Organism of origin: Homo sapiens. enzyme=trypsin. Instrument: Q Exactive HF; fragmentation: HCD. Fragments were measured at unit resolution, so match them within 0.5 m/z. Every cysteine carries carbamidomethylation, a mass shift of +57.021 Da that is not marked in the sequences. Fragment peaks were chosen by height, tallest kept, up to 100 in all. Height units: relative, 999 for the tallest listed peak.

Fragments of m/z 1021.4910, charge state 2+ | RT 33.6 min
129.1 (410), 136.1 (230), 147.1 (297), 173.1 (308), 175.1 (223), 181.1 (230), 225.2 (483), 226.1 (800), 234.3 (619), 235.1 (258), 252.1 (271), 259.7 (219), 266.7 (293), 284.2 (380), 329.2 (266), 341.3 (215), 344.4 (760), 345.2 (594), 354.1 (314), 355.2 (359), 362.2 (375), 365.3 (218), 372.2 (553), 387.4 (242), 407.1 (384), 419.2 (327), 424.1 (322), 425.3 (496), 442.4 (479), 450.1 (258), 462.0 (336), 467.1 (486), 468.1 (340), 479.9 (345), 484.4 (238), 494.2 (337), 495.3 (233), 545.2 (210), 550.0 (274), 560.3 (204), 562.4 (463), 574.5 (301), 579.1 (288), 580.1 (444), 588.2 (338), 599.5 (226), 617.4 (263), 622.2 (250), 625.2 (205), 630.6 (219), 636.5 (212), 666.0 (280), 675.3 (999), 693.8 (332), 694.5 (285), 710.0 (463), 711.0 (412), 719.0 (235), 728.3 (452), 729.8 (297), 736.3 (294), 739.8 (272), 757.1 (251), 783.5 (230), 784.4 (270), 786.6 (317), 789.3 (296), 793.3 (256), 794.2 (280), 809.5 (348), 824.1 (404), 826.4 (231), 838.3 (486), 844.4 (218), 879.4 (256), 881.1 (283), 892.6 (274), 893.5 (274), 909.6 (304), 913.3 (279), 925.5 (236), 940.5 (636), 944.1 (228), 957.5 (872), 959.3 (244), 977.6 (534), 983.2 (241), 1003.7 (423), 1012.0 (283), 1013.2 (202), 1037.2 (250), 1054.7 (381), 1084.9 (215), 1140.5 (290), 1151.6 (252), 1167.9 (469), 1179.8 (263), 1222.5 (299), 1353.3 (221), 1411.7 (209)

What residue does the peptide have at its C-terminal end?
Lysine [K].

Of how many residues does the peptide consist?
Residues: 18.

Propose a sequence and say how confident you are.
QNESATDEINHQSLIQSK - 99%

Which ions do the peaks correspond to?
- y(6), 675.3
- y(17)++, 957.5
- b(2)-NH3, 226.1
- a(3), 344.4
- y(8), 940.5
- y(2), 234.3
- b(3), 372.2
- b(2)-H2O, 225.2
- y(10), 1167.9
- y(1)-H2O, 129.1
- y(9), 1054.7
- y(3), 362.2
- b(3)-NH3, 355.2
- y(5), 588.2
- b(3)-H2O, 354.1
- b(11)-NH3, 1222.5
- y(1), 147.1
- y(13)++, 757.1
- y(12), 1411.7

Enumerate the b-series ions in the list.
b3.

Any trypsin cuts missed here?
Missed cleavages: none.

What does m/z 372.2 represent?
The ion b(3) gives the peak at m/z 372.2; it corresponds to the first 3 residues (QNE), charge 1+.